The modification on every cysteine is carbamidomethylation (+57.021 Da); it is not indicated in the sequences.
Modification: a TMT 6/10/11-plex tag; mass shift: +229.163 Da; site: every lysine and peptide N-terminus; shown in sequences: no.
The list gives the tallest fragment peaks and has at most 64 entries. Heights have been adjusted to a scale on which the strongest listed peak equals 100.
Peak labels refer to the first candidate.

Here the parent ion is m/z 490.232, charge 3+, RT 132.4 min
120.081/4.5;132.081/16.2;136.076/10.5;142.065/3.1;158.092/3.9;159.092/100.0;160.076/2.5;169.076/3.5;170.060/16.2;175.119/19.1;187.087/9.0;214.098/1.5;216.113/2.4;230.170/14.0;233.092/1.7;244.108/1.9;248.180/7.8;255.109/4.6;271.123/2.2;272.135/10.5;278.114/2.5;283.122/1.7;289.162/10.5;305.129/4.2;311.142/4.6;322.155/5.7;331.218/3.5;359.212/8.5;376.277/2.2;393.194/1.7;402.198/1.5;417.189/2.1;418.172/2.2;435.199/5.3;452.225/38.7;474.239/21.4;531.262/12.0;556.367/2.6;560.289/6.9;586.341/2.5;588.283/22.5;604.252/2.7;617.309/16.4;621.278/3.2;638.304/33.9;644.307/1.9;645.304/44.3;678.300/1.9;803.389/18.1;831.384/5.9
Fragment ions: y1 at 175.119, y2 at 289.162, y3 at 452.225, y4 at 638.304, b1 at 359.212, b2 at 474.239, b3 at 531.262, b4 at 588.283, b5 at 645.304, b6 at 831.384, y1-NH3 at 158.092, y2-NH3 at 272.135, y3-NH3 at 435.199, y4-NH3 at 621.278, y4-NH3^2 at 311.142, a1 at 331.218, a4 at 560.289, a5 at 617.309, a6 at 803.389, GW-CO internal at 216.113, GW internal at 244.108, YN internal at 278.114, immonium Y at 136.076, immonium W at 159.092, cleaved tag at 230.170
Interpretation: EDGGGWWYNR
Confidence in the match: 0.99
PTMs: only the fixed ones; Explained intensity: 80%; Bonds covered: 9 of 9; From protein: Fibrinogen beta chain (FGB, P02675); Order not shown by the fragments: none

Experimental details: Organism(s): Homo sapiens. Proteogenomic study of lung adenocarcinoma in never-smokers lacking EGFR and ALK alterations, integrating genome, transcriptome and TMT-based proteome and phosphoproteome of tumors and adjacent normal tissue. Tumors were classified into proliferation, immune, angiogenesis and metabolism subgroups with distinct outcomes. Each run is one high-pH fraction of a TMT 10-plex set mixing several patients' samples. The sample: material: lung tissue; clinical group: never-smoker lung adenocarcinoma without EGFR or ALK alteration; extract: tryptic peptides, high-pH reversed-phase fraction, global proteome; fraction: 6. Protein cleavage by trypsin. Instrument: Q Exactive (fragmentation by HCD).